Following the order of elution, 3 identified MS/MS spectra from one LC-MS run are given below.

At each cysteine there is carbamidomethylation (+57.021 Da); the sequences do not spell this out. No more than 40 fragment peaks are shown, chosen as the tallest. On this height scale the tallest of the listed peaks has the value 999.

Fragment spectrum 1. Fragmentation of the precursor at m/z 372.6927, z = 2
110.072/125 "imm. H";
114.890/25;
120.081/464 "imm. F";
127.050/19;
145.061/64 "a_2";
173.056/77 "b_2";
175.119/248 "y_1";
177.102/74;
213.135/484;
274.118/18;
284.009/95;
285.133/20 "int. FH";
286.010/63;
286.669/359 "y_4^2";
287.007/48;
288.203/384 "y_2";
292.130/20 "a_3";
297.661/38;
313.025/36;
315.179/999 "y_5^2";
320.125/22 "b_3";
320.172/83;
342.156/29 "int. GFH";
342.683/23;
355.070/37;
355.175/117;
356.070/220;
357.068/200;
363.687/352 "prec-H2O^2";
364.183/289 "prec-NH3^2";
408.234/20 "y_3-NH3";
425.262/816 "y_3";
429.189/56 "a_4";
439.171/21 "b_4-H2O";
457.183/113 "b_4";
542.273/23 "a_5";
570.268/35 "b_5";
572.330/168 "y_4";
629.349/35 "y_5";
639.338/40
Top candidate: DGFHIR (confidence 98%)
Matched intensity: 75% | From protein: Large ribosomal subunit protein uL16 (RPL10, P27635) | Position in protein: 83-88 | Organism: Homo sapiens

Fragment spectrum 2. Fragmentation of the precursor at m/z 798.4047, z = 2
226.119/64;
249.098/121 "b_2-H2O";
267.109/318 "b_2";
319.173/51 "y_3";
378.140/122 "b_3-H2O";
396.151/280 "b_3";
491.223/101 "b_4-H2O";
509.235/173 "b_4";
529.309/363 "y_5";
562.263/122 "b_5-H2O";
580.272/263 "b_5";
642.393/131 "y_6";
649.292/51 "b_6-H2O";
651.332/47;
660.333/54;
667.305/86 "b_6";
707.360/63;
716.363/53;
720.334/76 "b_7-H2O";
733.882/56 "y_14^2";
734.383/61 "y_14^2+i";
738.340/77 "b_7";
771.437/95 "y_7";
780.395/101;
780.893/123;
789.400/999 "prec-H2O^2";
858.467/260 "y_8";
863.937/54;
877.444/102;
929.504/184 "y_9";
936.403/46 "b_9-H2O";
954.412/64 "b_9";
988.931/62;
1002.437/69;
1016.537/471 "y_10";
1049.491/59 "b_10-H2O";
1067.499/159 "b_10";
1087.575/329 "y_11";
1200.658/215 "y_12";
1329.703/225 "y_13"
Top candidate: EHQ[Deamidated]LASASELPLGSR (confidence 99%)
Matched intensity: 88% | From protein: Protein ZNRD2 (ZNRD2, O60232) | Position in protein: 98-112 | Organism: Homo sapiens

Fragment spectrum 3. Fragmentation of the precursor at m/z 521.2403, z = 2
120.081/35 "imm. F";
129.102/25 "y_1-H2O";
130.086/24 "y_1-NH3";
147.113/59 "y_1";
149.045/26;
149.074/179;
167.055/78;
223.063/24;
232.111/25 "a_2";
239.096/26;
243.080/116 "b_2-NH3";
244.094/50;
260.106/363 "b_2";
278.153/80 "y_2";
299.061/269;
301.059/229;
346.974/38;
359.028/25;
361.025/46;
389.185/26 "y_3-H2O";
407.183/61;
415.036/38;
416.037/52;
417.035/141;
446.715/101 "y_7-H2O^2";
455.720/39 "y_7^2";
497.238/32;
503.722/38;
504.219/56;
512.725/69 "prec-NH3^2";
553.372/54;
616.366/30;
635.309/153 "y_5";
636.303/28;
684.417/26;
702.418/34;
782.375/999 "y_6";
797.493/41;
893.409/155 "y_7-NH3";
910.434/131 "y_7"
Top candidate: MQFLDEMK (confidence 99%)
Matched intensity: 60% | From protein: Regulator of telomere elongation helicase 1 (RTEL1, Q9NZ71) | Position in protein: 660-667 | Organism: Homo sapiens

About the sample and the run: The sample comes from Homo sapiens. The proteins were cleaved with trypsin. Ion dissociation was performed by HCD.